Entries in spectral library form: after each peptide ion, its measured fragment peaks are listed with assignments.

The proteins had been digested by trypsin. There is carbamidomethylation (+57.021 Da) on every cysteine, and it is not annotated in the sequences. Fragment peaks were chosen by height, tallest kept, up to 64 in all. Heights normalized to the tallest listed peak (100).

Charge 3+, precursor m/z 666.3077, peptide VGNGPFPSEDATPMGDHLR
129.106 15 a2
157.102 19 b2
167.084 12
175.123 33 y1
185.097 23
201.114 15
217.135 28
224.102 12
229.107 20
236.111 12
245.136 12
252.100 13
263.109 12
264.112 15
281.123 15
288.213 15 y2
292.110 15
296.138 12
309.126 21
310.117 17 internal GDH
314.129 20 internal PSE
332.118 15
335.175 21
383.174 15
408.234 20 y3-NH3
410.176 13
411.153 21
413.206 16 y7++
425.258 100 y3
425.275 31
428.190 31
429.147 27
429.166 41
441.151 13 internal MGDH
456.192 20
472.201 16
482.187 13
510.228 20
522.261 16 y4-H2O
526.264 14
527.267 24
538.194 16
538.217 15
554.276 17 b6-H2O
580.290 14 y5-NH3
583.238 17
597.281 15
597.302 33
597.317 26 y5
728.311 19
728.345 67 y6
728.376 18
765.358 15
807.377 15 y7-H2O
807.413 19
808.374 19 y7-NH3
825.361 42
825.392 98 y7
825.422 38
997.440 14
997.480 16 y9
1000.415 13 b10
1112.504 21 y10
1425.624 16 y13
Est. probability: 99%